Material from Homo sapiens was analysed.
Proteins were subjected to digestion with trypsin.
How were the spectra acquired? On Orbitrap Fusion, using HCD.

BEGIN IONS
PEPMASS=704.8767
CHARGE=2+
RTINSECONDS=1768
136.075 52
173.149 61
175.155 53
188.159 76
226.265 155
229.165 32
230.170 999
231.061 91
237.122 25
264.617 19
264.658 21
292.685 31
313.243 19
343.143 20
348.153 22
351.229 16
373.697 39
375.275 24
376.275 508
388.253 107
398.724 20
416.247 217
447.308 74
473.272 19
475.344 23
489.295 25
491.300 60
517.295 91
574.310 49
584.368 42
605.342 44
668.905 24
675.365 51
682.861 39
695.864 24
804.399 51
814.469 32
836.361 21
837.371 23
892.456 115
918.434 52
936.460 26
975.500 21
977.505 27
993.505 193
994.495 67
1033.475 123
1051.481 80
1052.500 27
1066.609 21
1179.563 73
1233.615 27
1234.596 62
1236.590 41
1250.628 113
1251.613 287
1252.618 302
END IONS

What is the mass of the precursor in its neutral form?
That works out to 1407.739 Da: (m/z − 1.00728) × 2.

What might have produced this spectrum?
(tmt)-WTGETNDK(tmt)
Probability: 0.98
Competing matches: none

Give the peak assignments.
230.170 [whole tag], 376.275 [y(1)], 388.253 [a(1)], 416.247 [b(1)], 489.295 [a(2)], 491.300 [y(2)], 517.295 [b(2)], 574.310 [b(3)], 605.342 [y(3)], 695.864 [p-18(2+)], 804.399 [b(5)], 892.456 [y(6)], 918.434 [b(6)], 975.500 [y(7)-18], 993.505 [y(7)], 1033.475 [b(7)]

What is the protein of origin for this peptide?
Polycomb protein SUZ12 (SUZ12, Q15022), residues 361 to 368.